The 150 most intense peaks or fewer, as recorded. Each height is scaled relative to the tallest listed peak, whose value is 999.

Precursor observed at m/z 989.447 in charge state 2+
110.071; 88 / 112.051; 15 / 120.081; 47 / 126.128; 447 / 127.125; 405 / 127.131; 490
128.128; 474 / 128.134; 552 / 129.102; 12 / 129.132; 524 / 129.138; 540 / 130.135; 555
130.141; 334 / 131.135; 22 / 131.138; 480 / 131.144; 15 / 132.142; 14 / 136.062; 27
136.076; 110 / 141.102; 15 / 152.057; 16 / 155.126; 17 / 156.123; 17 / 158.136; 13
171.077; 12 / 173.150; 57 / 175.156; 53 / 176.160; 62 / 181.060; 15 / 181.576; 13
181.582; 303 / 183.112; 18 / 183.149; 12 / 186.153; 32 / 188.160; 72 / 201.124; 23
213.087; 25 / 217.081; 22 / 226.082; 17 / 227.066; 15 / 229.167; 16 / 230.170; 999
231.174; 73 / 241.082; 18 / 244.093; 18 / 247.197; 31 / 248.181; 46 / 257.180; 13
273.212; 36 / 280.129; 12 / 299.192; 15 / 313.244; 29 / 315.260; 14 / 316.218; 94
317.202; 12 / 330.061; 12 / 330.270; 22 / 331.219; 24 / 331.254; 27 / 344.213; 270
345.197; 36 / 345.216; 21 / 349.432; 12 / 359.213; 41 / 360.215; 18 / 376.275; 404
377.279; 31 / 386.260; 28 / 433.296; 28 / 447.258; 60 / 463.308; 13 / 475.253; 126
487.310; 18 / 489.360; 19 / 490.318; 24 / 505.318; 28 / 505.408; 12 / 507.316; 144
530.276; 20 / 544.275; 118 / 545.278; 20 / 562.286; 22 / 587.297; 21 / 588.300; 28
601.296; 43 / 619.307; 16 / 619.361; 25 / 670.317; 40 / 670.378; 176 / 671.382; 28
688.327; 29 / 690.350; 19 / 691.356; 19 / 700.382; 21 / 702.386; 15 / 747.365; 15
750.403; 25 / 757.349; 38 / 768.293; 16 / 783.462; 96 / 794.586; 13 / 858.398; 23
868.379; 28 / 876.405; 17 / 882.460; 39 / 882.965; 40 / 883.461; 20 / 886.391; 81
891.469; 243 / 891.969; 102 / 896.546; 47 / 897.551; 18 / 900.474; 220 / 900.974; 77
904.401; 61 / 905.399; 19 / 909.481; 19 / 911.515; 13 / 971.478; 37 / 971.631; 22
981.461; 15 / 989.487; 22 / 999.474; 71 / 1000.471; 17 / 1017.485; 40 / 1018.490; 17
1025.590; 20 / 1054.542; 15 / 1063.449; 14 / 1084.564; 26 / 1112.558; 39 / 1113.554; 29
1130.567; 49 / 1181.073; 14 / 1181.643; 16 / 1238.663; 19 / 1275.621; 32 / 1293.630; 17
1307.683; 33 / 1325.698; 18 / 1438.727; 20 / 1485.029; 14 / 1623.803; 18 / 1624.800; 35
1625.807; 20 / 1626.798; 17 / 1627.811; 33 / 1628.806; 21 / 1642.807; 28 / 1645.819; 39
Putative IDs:
1. (tmt)-NMS(ph)GSS(ph)ELLYMK(tmt) (confidence 75%)
2. (tmt)-NMSGS(ph)S(ph)ELLYMK(tmt) (confidence 15%)
3. (tmt)-NMS(ph)GS(ph)SELLYMK(tmt) (confidence 10%)
Species: Plasmodium falciparum
Precursor neutral mass: 1976.879 Da
Fragment matches for the first candidate: tag ion = 230.170, tag reporter = 130.135, tag reporter = 128.134, tag reporter = 129.138, tag reporter = 129.132, tag reporter = 127.131, tag reporter = 131.138, tag reporter = 128.128, tag reporter = 126.128, tag reporter = 127.125, y(1) = 376.275, tag reporter = 130.141, b(1) = 344.213, y(3) = 670.378, y(2) = 507.316, b(2) = 475.253, b(3)-98 = 544.275, imm(Y) = 136.076, y(4) = 783.462, a(1) = 316.218, tag ion M+1 = 231.174, a(2) = 447.258, y(5) = 896.546, b(4)-98 = 601.296, y(1) M+1 = 377.279, b(5)-98 = 688.327, y(3) M+1 = 671.382, tag reporter = 131.135, b(1) M+1 = 345.216, b(3)-98 M+1 = 545.278, y(6) = 1025.590, y(9)-98 = 1238.663, y(5) M+1 = 897.551, b(5)-18 = 768.293, y(8)-98 = 1181.643, tag reporter = 131.144, tag reporter M+1 = 132.142

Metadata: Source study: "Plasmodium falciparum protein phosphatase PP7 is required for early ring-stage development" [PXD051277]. Species of origin: Plasmodium falciparum 3D7. The sample: strain: 3D7 DiCre PP7-HA:loxP; material: schizonts (saponin-lysed parasite pellet); medium: RPMI 1640 with Albumax II in human erythrocytes; extract: SMOAC phosphopeptide enrichment, basic reversed-phase fractionation; tmt channels: vehicle (DMSO) vs rapamycin-induced PP7 disruption, 5 each; fraction: fraction 4. The peptides result from digestion with trypsin. The fragmentation method was HCD, and the measurements were made on Orbitrap Eclipse.